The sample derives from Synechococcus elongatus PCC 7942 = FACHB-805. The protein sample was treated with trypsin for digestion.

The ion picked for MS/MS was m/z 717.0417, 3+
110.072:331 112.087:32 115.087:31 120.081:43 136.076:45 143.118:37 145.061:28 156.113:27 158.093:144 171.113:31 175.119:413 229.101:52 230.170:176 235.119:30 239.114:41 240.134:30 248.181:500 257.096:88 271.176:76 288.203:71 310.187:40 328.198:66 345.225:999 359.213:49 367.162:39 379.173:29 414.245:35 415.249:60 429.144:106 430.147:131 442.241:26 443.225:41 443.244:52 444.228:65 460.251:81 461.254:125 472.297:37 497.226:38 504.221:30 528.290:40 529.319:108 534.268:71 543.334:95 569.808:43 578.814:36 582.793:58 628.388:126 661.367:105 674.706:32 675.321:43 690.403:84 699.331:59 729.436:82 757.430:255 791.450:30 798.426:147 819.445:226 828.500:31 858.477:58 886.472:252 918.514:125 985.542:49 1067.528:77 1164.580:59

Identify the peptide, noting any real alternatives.
[TMT6plex]-LGEVEEVPPGDHPFEIR (prob. 0.99)

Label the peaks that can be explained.
imm H = 110.072; imm R-NH3 = 112.087; imm F = 120.081; y1-NH3+ = 158.093; y1+ = 175.119; intact tag = 230.170; y2-NH3+ = 271.176; y2+ = 288.203; internal-PPGD = 367.162; internal-PPGDH = 504.221; b3+ = 529.319; y9++ = 534.268; y10++ = 582.793; b4+ = 628.388; y5+ = 661.367; a5+ = 729.436; b5+ = 757.430; y6+ = 798.426; a6+ = 858.477; b6+ = 886.472; b7+ = 985.542; y9+ = 1067.528; y10+ = 1164.580

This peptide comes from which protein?
Biotin carboxylase (Synpcc7942_1451, Q31N88), residues 99 to 115.

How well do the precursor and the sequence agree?
The calculated value is m/z 717.0424, and the resulting error is -1.0 ppm.

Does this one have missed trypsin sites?
No missed cleavages.

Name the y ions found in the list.
y1, y2, y5, y6, y9 and y10.